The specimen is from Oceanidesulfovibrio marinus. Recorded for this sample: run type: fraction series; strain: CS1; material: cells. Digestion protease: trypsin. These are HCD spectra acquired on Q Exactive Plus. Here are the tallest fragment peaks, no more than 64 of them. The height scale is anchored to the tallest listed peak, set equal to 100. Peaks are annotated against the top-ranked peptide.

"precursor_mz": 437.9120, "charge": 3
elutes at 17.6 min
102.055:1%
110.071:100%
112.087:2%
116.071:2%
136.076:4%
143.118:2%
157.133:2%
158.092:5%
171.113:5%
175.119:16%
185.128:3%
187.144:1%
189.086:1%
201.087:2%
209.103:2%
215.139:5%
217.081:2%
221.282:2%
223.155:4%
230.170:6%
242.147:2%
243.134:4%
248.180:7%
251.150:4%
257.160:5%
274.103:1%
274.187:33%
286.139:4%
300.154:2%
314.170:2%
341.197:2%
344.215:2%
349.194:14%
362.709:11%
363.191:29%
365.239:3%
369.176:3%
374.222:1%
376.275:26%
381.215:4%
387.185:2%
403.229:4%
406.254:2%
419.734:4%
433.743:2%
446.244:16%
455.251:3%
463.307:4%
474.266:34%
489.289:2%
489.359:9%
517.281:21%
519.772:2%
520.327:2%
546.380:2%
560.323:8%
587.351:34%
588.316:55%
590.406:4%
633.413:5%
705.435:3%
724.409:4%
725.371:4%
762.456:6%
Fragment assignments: y1 +R = 175.119 | y2 +V = 274.187 | y3 +E = 403.229 | y4 +A = 474.266 | y5 +L = 587.351 | y6 +H = 724.409 | y6²⁺ = 362.709 | y8²⁺ +AA = 433.743 | b2 +(+229.16)-TN(+0.98) = 446.244 | b3 +A = 517.281 | b4 +A = 588.316 | b5 +H = 725.371 | b5²⁺ = 363.191 | b6²⁺ +L = 419.734 | b7²⁺ +A = 455.251 | b8²⁺ +E = 519.772 | y1-NH3 = 158.092 | y2-NH3 = 257.160 | a3 = 489.289 | a4 = 560.323 | internal-LA-CO = 157.133 | internal-LA = 185.128 | internal-AE = 201.087 | internal-AH = 209.103 | internal-HL-CO = 223.155 | internal-HL = 251.150 | internal-AEV = 300.154 | internal-LAE = 314.170 | E immonium = 102.055 | H immonium = 110.071 | R-NH3 immonium = 112.087 | whole tag = 230.170
Proposed peptide: (+229.16)-TN(+0.98)AAHLAEVR
Est. probability: 98%
Modified residues: a TMT 6/10/11-plex tag on the N-terminus and deamidation on N2; Chemical formula: C53[13C]4H95N16[15N]O18; Mass error: -0.3 ppm; Explained intensity: 75%; Precursor neutral mass: 1310.714 Da; Residues the ladder does not order: T1-N2